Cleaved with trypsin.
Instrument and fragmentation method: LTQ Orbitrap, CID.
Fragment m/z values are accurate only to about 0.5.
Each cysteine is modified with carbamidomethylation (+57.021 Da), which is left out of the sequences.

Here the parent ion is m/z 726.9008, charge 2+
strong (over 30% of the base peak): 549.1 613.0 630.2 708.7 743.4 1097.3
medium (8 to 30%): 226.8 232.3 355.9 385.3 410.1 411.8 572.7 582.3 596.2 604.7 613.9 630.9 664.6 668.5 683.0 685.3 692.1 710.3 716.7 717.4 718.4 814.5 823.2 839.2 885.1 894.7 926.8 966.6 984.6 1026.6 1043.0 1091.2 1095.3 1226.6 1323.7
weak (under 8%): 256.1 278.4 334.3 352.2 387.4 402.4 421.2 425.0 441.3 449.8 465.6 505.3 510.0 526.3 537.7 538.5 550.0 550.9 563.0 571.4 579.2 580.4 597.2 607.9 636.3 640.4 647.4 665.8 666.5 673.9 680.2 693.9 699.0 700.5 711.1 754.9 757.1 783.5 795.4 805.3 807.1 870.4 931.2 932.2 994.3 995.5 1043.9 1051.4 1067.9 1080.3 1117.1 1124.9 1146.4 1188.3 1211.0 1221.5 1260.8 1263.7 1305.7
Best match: ILEPDAALGNGGLGR 99%
Modifications: none
Bonds covered: 8 of 14
Order not fixed by the main ion series: P4-D5, G9-N10, G12-L13, G14-R15
Explained peaks: 226.8 b2; 355.9 b3; 425.0 a4; 549.1 y12++; 604.7 y13-H2O++; 630.2 y7; 692.1 b7-H2O; 710.3 b7; 743.4 y8; 805.3 b8-H2O; 823.2 b8; 885.1 y10; 994.3 b10; 995.5 b10 isotope; 1051.4 b11; 1091.2 b12-NH3; 1097.3 y12; 1221.5 b13; 1226.6 y13